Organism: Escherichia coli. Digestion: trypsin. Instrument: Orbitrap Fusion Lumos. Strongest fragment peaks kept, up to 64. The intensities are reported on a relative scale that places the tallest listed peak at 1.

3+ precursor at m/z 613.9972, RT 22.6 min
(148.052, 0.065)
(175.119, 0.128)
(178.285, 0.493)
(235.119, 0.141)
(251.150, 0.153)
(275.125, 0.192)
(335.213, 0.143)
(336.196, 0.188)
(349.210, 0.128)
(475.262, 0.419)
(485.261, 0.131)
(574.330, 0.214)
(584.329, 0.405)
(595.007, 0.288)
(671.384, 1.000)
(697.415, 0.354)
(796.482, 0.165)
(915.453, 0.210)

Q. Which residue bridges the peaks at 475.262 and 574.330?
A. gap=99.068; residue=valine (V); residue mass=99.068

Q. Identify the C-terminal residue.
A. It is arginine (R).

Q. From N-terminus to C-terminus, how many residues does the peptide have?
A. Peptide length = 16 residues.

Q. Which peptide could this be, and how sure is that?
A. PHHIVIVEDEPVTQAR, probability 99%

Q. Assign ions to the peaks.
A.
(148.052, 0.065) ?
(175.119, 0.128) y1
(178.285, 0.493) ?
(235.119, 0.141) b2
(251.150, 0.153) int HI
(275.125, 0.192) int HH
(335.213, 0.143) ?
(336.196, 0.188) y6++
(349.210, 0.128) b6++
(475.262, 0.419) y4
(485.261, 0.131) b4
(574.330, 0.214) y5
(584.329, 0.405) b5
(595.007, 0.288) ?
(671.384, 1.000) y6
(697.415, 0.354) b6
(796.482, 0.165) b7
(915.453, 0.210) y8

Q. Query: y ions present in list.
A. y1, y4, y5, y6 and y8.

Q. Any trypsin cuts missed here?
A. Count: 0.